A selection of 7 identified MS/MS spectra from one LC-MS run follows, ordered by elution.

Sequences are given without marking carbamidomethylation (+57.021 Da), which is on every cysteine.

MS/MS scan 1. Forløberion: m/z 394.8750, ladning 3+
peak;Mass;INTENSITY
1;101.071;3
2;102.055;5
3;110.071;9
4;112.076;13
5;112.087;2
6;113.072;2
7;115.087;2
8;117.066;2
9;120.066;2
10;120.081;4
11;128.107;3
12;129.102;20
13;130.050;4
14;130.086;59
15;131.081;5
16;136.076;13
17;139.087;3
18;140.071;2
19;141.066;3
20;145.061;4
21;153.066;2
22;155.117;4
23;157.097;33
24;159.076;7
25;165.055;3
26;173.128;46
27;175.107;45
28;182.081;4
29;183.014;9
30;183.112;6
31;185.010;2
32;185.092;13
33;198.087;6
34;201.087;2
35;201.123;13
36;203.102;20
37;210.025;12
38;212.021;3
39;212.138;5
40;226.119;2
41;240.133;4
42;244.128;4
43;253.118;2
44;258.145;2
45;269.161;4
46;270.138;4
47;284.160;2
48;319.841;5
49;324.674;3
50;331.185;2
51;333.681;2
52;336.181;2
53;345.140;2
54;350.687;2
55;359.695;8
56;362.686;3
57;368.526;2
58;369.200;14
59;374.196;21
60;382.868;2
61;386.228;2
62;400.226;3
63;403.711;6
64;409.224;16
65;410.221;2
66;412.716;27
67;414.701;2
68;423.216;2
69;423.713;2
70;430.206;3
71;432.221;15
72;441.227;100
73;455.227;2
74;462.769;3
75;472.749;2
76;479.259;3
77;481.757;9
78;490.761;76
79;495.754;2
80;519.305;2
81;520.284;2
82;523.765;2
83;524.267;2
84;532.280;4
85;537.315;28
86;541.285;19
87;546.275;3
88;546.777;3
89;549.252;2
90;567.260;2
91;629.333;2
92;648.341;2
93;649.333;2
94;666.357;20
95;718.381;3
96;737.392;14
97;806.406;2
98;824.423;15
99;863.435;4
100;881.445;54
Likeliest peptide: TTVGSAEKRAY
How sure: 99%
Could also be: n/a
Calculated mass: 1181.6041 Da; Mass error: -0.7 ppm; Explained intensity: 72%; Bonds covered: 9 of 10; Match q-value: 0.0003; Taxon: Homo sapiens; Order not shown by the fragments: K8-R9
Assignments: 182.081 [y1] | 253.118 [y2] | 537.315 [y4] | 269.161 [y4++] | 666.357 [y5] | 333.681 [y5++] | 737.392 [y6] | 369.200 [y6++] | 824.423 [y7] | 412.716 [y7++] | 881.445 [y8] | 441.227 [y8++] | 490.761 [y9++] | 541.285 [y10++] | 203.102 [b2] | 519.305 [y4-H2O] | 520.284 [y4-NH3] | 648.341 [y5-H2O] | 649.333 [y5-NH3] | 324.674 [y5-H2O++] | 403.711 [y7-H2O++] | 863.435 [y8-H2O] | 432.221 [y8-H2O++] | 481.757 [y9-H2O++] | 532.280 [y10-H2O++] | 185.092 [b2-H2O] | 284.160 [b3-H2O] | 175.107 [a2] | 117.066 [GS-CO internal] | 129.102 [VG-CO internal] | 131.081 [SA-CO internal] | 141.066 [SA-H2O internal] | 145.061 [GS internal] | 157.097 [VG internal] | 159.076 [SA internal] | 173.128 [TV-CO internal] | 183.112 [TV-H2O internal] | 201.087 [AE internal] | 201.123 [TV internal] | 226.119 [VGS-H2O internal] | 240.133 [EK-H2O internal] | 244.128 [VGS internal] | 258.145 [EK internal] | 345.140 [GSAE internal] | 102.055 [immonium E] | 112.087 [immonium R-NH3] | 136.076 [immonium Y]

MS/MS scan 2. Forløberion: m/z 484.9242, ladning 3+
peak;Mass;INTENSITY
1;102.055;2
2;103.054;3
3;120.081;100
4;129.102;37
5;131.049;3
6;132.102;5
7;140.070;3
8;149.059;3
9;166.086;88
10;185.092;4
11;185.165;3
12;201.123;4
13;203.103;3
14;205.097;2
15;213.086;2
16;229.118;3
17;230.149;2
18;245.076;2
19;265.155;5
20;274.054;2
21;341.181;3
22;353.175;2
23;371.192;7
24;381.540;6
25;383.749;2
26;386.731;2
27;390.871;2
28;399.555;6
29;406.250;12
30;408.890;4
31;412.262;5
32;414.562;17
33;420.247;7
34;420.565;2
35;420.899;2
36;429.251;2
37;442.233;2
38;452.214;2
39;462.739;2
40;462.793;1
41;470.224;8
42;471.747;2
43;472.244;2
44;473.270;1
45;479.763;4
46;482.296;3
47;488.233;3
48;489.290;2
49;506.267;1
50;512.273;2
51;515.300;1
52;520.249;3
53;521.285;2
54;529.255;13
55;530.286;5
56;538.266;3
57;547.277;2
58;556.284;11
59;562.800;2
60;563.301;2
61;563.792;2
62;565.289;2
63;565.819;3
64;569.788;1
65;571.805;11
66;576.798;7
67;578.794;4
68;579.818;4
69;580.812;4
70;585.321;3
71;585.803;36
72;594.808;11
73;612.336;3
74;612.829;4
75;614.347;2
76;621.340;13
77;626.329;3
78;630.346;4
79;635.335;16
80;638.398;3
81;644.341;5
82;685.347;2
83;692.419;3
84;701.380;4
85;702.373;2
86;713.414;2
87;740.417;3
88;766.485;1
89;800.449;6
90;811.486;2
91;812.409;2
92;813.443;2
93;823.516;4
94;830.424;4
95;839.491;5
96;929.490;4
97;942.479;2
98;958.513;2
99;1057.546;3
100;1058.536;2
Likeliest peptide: ETKESKKEDLVF
How sure: 90%
Could also be: n/a
Calculated mass: 1451.7508 Da; Mass error: -0.0 ppm; Explained intensity: 48%; Bonds covered: 4 of 11; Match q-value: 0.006; Order not shown by the fragments: E1-E4, S5-D9
Assignments: 166.086 [y1] | 265.155 [y2] | 488.233 [b4] | 538.266 [b9++] | 594.808 [b10++] | 644.341 [b11++] | 213.086 [b2-H2O] | 341.181 [b3-H2O] | 470.224 [b4-H2O] | 685.347 [b6-H2O] | 813.443 [b7-H2O] | 942.479 [b8-H2O] | 471.747 [b8-H2O++] | 472.244 [b8-NH3++] | 585.803 [b10-H2O++] | 635.335 [b11-H2O++] | 102.055 [a1] | 203.103 [a2] | 201.123 [DL-CO internal] | 229.118 [DL internal] | 230.149 [TK internal] | 245.076 [ED internal] | 473.270 [KESK internal] | 120.081 [immonium F]
Likely co-fragmented peptide: FGKRPPGVL/2 at m/z 485.80, with 132.102 [y1] | 205.097 [b2] | 482.296 [y5] | 489.290 [b4] | 638.398 [y6] | 740.417 [b7] | 823.516 [y8] | 839.491 [b8]

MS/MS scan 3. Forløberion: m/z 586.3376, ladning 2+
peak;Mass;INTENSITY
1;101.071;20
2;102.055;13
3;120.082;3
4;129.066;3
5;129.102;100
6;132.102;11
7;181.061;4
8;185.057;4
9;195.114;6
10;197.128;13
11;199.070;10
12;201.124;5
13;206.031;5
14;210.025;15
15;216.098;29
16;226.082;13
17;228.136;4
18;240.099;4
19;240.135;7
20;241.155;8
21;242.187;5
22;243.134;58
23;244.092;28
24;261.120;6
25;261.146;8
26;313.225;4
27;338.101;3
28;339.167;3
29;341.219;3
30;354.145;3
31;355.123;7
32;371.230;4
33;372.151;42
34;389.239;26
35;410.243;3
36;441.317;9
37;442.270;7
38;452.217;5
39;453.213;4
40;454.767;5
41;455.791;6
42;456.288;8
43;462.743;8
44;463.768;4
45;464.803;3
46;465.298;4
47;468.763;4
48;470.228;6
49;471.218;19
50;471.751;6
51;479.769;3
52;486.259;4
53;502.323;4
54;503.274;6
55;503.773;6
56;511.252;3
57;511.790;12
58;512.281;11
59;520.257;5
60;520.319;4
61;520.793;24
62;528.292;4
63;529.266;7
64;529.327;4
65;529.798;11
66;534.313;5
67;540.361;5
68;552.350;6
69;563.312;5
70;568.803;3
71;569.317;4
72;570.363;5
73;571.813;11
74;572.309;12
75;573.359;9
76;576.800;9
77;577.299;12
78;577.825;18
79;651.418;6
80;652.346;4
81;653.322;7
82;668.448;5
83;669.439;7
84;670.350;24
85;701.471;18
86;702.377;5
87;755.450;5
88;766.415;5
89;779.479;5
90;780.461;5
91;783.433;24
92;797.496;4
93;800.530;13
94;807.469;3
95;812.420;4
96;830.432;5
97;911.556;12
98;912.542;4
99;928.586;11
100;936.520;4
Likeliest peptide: NEQVKAIKEL
How sure: 99%
Could also be: n/a
Calculated mass: 1170.6608 Da; Mass error: -0.2 ppm; Explained intensity: 52%; Bonds covered: 8 of 9; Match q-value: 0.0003; Taxon: Homo sapiens; Order not shown by the fragments: N1-E2
Assignments: 132.102 [y1] | 261.146 [y2] | 389.239 [y3] | 502.323 [y4] | 573.359 [y5] | 800.530 [y7] | 928.586 [y8] | 244.092 [b2] | 372.151 [b3] | 471.218 [b4] | 670.350 [b6] | 783.433 [b7] | 520.793 [b9++] | 243.134 [y2-H2O] | 371.230 [y3-H2O] | 911.556 [y8-NH3] | 455.791 [y8-H2O++] | 456.288 [y8-NH3++] | 226.082 [b2-H2O] | 354.145 [b3-H2O] | 355.123 [b3-NH3] | 453.213 [b4-H2O] | 652.346 [b6-H2O] | 653.322 [b6-NH3] | 766.415 [b7-NH3] | 511.790 [b9-H2O++] | 512.281 [b9-NH3++] | 216.098 [a2] | 577.825 [precursor-NH3++] | 228.136 [QV internal] | 242.187 [IK internal] | 313.225 [KAI internal] | 441.317 [KAIK internal] | 101.071 [immonium Q] | 102.055 [immonium E]

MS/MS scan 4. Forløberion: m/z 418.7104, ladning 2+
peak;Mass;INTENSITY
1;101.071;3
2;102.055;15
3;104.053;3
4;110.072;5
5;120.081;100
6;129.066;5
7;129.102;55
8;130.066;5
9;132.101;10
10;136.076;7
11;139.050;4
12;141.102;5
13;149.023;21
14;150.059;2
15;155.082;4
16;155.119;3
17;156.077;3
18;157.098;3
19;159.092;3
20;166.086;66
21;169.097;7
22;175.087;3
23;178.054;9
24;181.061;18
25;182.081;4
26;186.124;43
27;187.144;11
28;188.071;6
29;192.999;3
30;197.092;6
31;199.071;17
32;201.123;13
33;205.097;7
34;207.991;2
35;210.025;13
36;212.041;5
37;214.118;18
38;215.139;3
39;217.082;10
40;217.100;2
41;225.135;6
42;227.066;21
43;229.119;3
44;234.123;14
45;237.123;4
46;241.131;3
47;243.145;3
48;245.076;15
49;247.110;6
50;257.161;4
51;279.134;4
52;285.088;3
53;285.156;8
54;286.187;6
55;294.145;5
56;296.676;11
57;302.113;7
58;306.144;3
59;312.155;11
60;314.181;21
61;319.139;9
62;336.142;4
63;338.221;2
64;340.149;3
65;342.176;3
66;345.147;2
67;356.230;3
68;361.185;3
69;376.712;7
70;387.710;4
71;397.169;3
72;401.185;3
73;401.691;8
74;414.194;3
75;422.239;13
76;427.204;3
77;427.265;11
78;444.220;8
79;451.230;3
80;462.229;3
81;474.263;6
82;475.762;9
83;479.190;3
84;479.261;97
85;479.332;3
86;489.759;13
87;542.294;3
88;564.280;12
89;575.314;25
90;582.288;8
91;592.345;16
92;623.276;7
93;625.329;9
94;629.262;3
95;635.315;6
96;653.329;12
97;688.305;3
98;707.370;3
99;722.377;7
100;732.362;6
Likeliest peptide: EDIGKGAF
How sure: 99%
Could also be: n/a
Calculated mass: 835.4076 Da; Mass error: -1.6 ppm; Explained intensity: 51%; Bonds covered: 7 of 7; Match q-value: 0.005; Taxon: Homo sapiens; Order not shown by the fragments: none
Assignments: 166.086 [y1] | 237.123 [y2] | 294.145 [y3] | 422.239 [y4] | 479.261 [y5] | 592.345 [y6] | 296.676 [y6++] | 707.370 [y7] | 245.076 [b2] | 462.229 [y5-NH3] | 575.314 [y6-NH3] | 227.066 [b2-H2O] | 340.149 [b3-H2O] | 397.169 [b4-H2O] | 582.288 [b6-H2O] | 653.329 [b7-H2O] | 102.055 [a1] | 217.082 [a2] | 101.071 [GA-CO internal] | 129.066 [GA internal] | 186.124 [GK internal] | 201.123 [DI-CO internal] | 229.119 [DI internal] | 243.145 [GKG internal] | 257.161 [KGA internal] | 314.181 [GKGA internal] | 356.230 [IGKG internal] | 120.081 [immonium F]

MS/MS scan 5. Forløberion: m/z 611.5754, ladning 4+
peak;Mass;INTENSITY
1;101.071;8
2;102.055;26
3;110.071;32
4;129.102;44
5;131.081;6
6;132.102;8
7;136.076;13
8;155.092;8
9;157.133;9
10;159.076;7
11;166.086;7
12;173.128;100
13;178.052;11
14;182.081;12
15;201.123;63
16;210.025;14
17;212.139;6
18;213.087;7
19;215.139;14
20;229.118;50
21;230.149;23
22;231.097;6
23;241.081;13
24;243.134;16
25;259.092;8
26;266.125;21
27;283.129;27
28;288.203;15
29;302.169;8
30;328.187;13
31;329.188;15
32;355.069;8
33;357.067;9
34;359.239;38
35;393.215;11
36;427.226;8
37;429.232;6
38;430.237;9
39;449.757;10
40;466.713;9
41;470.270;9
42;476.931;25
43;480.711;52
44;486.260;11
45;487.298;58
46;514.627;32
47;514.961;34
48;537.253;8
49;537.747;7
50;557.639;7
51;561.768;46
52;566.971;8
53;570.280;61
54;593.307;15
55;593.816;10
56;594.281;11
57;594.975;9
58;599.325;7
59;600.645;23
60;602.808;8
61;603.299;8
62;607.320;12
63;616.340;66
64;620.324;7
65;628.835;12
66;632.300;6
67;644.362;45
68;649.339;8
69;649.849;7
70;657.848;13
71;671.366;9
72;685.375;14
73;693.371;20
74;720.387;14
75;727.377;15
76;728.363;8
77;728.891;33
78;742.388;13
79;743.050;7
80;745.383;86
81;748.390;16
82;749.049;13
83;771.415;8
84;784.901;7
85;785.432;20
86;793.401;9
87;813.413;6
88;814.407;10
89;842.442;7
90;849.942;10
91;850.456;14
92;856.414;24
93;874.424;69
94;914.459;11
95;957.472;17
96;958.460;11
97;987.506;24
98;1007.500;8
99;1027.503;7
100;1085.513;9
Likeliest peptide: SLTKVDEREKQAALEEEQARL
How sure: 99%
Could also be: n/a
Calculated mass: 2442.2714 Da; Mass error: +0.4 ppm; Explained intensity: 50%; Bonds covered: 13 of 20; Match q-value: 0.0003; Taxon: Homo sapiens; Order not shown by the fragments: S1-L2, K4-D6, E7-Q11
Assignments: 132.102 [y1] | 288.203 [y2] | 359.239 [y3] | 487.298 [y4] | 616.340 [y5] | 745.383 [y6] | 874.424 [y7] | 987.506 [y8] | 600.645 [y15+++] | 748.390 [y19+++] | 201.123 [b2] | 302.169 [b3] | 644.362 [b6] | 657.848 [b11++] | 693.371 [b12++] | 728.891 [b13++] | 486.260 [b13+++] | 785.432 [b14++] | 566.971 [b15+++] | 470.270 [y4-NH3] | 727.377 [y6-H2O] | 728.363 [y6-NH3] | 856.414 [y7-H2O] | 620.324 [y11-H2O++] | 649.339 [b11-NH3++] | 173.128 [a2] | 607.320 [precursor-NH3++++] | 212.139 [TK-H2O internal] | 215.139 [LT internal] | 230.149 [TK internal] | 231.097 [EE-CO internal] | 241.081 [EE-H2O internal] | 243.134 [LE internal] | 259.092 [EE internal] | 101.071 [immonium Q] | 102.055 [immonium E]

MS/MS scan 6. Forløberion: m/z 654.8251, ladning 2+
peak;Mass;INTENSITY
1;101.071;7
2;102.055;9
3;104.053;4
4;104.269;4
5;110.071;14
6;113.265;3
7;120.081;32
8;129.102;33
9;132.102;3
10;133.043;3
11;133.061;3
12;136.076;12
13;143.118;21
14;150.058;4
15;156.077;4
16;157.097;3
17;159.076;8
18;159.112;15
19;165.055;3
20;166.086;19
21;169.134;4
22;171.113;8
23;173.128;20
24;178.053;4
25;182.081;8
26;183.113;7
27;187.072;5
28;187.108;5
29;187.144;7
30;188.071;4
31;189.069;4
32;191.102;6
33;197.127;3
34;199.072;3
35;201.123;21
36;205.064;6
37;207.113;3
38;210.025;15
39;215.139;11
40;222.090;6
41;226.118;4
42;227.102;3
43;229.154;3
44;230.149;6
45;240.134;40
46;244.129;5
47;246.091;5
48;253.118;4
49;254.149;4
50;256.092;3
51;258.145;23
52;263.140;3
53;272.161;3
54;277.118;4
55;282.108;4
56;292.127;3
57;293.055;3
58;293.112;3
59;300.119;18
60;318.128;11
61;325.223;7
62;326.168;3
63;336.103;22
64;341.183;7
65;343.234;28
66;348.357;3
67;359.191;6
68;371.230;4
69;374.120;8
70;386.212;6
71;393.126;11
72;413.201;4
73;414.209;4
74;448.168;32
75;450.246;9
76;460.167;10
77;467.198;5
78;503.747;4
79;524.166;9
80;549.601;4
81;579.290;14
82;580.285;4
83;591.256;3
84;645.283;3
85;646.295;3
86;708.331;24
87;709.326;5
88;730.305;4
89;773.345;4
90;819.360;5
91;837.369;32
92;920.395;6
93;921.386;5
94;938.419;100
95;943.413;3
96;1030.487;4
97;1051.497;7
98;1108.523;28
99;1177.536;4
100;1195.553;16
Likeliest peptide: LSGITEEERQF
How sure: 99%
Could also be: n/a
Calculated mass: 1307.6357 Da; Mass error: -0.1 ppm; Explained intensity: 56%; Bonds covered: 9 of 10; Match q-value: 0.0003; Taxon: Homo sapiens; Order not shown by the fragments: R9-Q10
Assignments: 166.086 [y1] | 450.246 [y3] | 579.290 [y4] | 708.331 [y5] | 837.369 [y6] | 938.419 [y7] | 1051.497 [y8] | 1108.523 [y9] | 1195.553 [y10] | 201.123 [b2] | 258.145 [b3] | 371.230 [b4] | 277.118 [y2-NH3] | 819.360 [y6-H2O] | 920.395 [y7-H2O] | 921.386 [y7-NH3] | 1177.536 [y10-H2O] | 183.113 [b2-H2O] | 240.134 [b3-H2O] | 173.128 [a2] | 230.149 [a3] | 343.234 [a4] | 143.118 [GI-CO internal] | 171.113 [GI internal] | 187.144 [IT-CO internal] | 197.127 [IT-H2O internal] | 215.139 [IT internal] | 254.149 [GIT-H2O internal] | 272.161 [GIT internal] | 359.191 [SGIT internal] | 414.209 [ERQ internal] | 101.071 [immonium Q] | 102.055 [immonium E] | 120.081 [immonium F]

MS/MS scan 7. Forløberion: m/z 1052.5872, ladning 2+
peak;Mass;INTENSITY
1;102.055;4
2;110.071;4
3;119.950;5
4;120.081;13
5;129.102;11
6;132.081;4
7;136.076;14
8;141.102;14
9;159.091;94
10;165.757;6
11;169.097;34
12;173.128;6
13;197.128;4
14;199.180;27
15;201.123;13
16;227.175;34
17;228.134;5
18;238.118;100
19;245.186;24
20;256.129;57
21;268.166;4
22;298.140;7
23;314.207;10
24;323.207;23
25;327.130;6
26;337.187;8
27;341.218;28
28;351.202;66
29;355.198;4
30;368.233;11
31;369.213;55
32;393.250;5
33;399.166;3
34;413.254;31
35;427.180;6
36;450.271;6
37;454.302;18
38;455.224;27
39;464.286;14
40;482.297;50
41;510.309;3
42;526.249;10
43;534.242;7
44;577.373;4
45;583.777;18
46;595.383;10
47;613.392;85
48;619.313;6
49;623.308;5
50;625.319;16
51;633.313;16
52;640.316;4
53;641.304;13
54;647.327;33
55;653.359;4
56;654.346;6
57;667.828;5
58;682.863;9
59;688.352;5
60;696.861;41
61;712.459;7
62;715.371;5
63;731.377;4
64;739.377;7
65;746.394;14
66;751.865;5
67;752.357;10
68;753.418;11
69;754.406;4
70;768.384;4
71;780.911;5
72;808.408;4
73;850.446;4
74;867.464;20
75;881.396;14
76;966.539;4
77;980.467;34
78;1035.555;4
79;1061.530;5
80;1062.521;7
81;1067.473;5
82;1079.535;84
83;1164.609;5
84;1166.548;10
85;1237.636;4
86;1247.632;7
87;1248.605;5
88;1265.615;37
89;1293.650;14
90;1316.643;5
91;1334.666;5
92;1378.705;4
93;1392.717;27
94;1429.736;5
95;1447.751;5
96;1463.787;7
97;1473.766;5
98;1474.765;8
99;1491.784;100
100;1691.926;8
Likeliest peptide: LIWPDNKPAEEVVPASILL
How sure: 99%
Could also be: n/a
Calculated mass: 2103.1616 Da; Mass error: -0.8 ppm; Explained intensity: 58%; Bonds covered: 11 of 18; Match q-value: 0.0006; Taxon: Homo sapiens; Order not shown by the fragments: D5-N6, P8-A9, P14-I17
Assignments: 245.186 [y2] | 613.392 [y6] | 712.459 [y7] | 1691.926 [y16] | 227.175 [b2] | 413.254 [b3] | 510.309 [b4] | 739.377 [b6] | 867.464 [b7] | 1035.555 [b9] | 1164.609 [b10] | 1293.650 [b11] | 647.327 [b11++] | 1392.717 [b12] | 696.861 [b12++] | 1491.784 [b13] | 746.394 [b13++] | 595.383 [y6-H2O] | 850.446 [b7-NH3] | 688.352 [b12-NH3++] | 1473.766 [b13-H2O] | 1474.765 [b13-NH3] | 199.180 [a2] | 1463.787 [a13] | 238.118 [PAS-H2O internal] | 256.129 [PAS internal] | 268.166 [VPA internal] | 298.140 [PAE internal] | 314.207 [SIL internal] | 327.130 [PDN internal] | 355.198 [VPAS internal] | 369.213 [PASI internal] | 399.166 [WPD internal] | 427.180 [PAEE internal] | 455.224 [PDNK internal] | 482.297 [PASIL internal] | 526.249 [PAEEV internal] | 625.319 [PAEEVV internal] | 102.055 [immonium E] | 159.091 [immonium W]

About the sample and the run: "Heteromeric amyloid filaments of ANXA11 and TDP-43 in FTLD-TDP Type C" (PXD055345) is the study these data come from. The biological source of the sample is Homo sapiens. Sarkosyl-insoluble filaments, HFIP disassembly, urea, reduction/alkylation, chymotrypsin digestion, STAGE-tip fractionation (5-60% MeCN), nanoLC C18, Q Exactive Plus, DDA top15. Sample conditions: material: prefrontal cortex, sarkosyl-insoluble filament extract; clinical group: FTLD-TDP type C; extract: sarkosyl-insoluble, chymotrypsin digest; fraction: 1. The sample was digested using chymotrypsin. Instrument: Q Exactive Plus, HCD.